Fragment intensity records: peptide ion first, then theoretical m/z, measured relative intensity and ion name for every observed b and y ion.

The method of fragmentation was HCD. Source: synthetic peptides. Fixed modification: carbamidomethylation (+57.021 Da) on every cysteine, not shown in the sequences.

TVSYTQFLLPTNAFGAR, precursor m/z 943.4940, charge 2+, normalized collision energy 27
833.426|100.0 y8
946.510|40.0 y9
1059.595|25.0 y10
1206.663|20.0 y11
1334.722|11.0 y12
1435.769|7.0 y13
201.123|5.0 b2
288.155|4.0 b3
827.393|4.0 b7
940.477|4.0 b8
303.178|3.0 y3
450.246|2.0 y4
552.266|2.0 b5
680.325|2.0 b6
736.374|2.0 y7
1053.562|2.0 b9
1685.865|2.0 y15
175.119|1.0 y1
451.219|1.0 b4
521.283|1.0 y5
635.326|1.0 y6

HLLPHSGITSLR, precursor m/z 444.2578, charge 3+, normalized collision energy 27
733.420|100.0 y7
299.677|67.4 b5++
646.388|63.0 y6
476.283|50.0 y4
484.270|39.1 y9++
251.150|30.4 b2
343.193|30.4 b6++
435.743|28.3 y8++
371.703|23.9 b7++
461.287|21.7 b4
364.234|19.6 b3
589.367|17.4 y5
540.812|13.0 y10++
175.119|10.9 y1
375.235|8.7 y3
428.245|8.7 b8++
597.354|8.7 y11++
598.346|6.5 b5
870.479|4.3 y8
967.532|4.3 y9
288.203|2.2 y2

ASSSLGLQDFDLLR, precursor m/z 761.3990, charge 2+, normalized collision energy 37
1076.573|100.0 y9
663.382|43.0 y5
401.287|42.0 y3
906.468|36.0 y7
778.409|28.0 y6
175.119|26.0 y1
1019.552|21.0 y8
159.076|18.0 b2
1189.658|16.0 y10
516.314|9.0 y4
288.203|8.0 y2
1276.690|7.0 y11
1363.722|4.0 y12
333.140|3.0 b4
246.108|1.0 b3

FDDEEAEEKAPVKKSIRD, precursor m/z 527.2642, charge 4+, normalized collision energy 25
653.660|100.0 y17+++
615.318|97.7 y16+++
263.103|18.2 b2
576.976|11.4 y15+++
490.947|6.8 y13+++
533.962|6.8 y14+++
490.262|4.5 y4
635.878|4.5 y11++
735.917|4.5 y13++
134.045|2.3 y1
309.682|2.3 y5++
378.130|2.3 b3
424.254|2.3 y11+++
471.790|2.3 y8++
507.309|2.3 y9++
618.357|2.3 y5
700.399|2.3 y12++
800.439|2.3 y14++

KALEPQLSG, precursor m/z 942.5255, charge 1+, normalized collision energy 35
501.267|100.0 y5
442.266|41.0 b4
780.461|15.0 b7
667.377|10.0 b6
313.223|9.0 b3
404.214|7.0 y4
867.493|6.0 b8
163.071|5.0 y2
200.139|5.0 b2
276.155|4.0 y3
539.319|4.0 b5
630.309|3.0 y6

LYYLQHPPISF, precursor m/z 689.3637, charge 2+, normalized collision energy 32
560.308|100.0 y5
277.155|43.0 b2
1101.573|34.0 y9
166.086|26.0 y1
253.118|25.0 y2
697.367|15.0 y6
440.218|14.0 b3
938.509|14.0 y8
818.420|13.0 b6
463.255|6.0 y4
1125.609|6.0 b9
825.425|5.0 y7
1012.525|5.0 b8
1264.636|5.0 y10
915.472|3.0 b7
553.302|2.0 b4
681.361|2.0 b5
1212.641|2.0 b10

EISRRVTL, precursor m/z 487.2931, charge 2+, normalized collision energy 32
421.746|100.0 b7++
422.772|79.5 y7++
132.102|65.4 y1
233.150|47.4 y2
366.230|42.3 y6++
243.134|38.5 b2
321.688|26.9 b5++
371.222|15.4 b6++
488.319|14.1 y4

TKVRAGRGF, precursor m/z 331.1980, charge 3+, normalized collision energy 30
381.722|100.0 y7++
445.770|72.0 y8++
507.267|12.0 y5
332.188|6.0 y6++
166.086|4.0 y1
223.108|3.0 y2
436.230|3.0 y4
413.754|1.0 b8++

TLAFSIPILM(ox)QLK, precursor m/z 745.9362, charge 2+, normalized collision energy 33
858.512|100.0 y7
215.139|59.0 b2
286.176|44.0 b3
1058.628|15.0 y9
648.375|13.0 y5
535.291|10.0 y4
429.760|8.0 y7++
971.596|8.0 y8
1205.696|8.0 y10
1276.733|7.0 y11
433.245|5.0 b4
520.277|5.0 b5
388.255|4.0 y3
486.302|3.0 y8++
147.113|2.0 y1
633.361|2.0 b6
761.459|2.0 y6
260.197|1.0 y2

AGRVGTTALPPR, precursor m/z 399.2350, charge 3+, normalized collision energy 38
369.224|100.0 y3
175.119|70.0 y1
272.172|30.0 y2
482.309|23.0 y4
714.389|23.0 b8
643.352|22.0 b7
185.116|13.0 y3++
553.346|13.0 y5
285.167|11.0 b3
441.257|5.0 b5
542.305|5.0 b6
129.066|3.0 b2
384.235|2.0 b4
654.393|1.0 y6

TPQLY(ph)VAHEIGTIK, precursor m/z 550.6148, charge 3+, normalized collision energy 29
662.339|100.0 y11++
605.797|48.5 y10++
147.113|36.4 y1
660.393|30.3 y6
199.108|27.3 b2
726.368|27.3 y12++
399.229|24.2 y7++
560.247|21.2 b9++
774.895|21.2 y13++
645.300|18.2 b11++
531.350|15.1 y5
418.266|9.1 y4
484.282|9.1 y9++
797.452|9.1 y7
260.197|6.1 y2
327.166|6.1 b3
434.748|6.1 y8++
495.726|6.1 b8++
616.789|6.1 b10++
683.280|6.1 b5
853.386|6.1 b7
868.489|6.1 y8

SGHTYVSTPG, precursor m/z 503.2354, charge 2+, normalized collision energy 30
173.092|100.0 y2
645.299|19.0 b6
546.231|10.0 b5
383.167|7.0 b4
833.379|5.0 b8
274.140|4.0 y3
732.331|3.0 b7
282.120|2.0 b3

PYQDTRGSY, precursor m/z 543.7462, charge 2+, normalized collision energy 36
989.432|100.0 y8
826.369|99.0 y7
583.283|90.0 y5
698.310|37.0 y6
261.123|17.0 b2
182.081|7.0 y1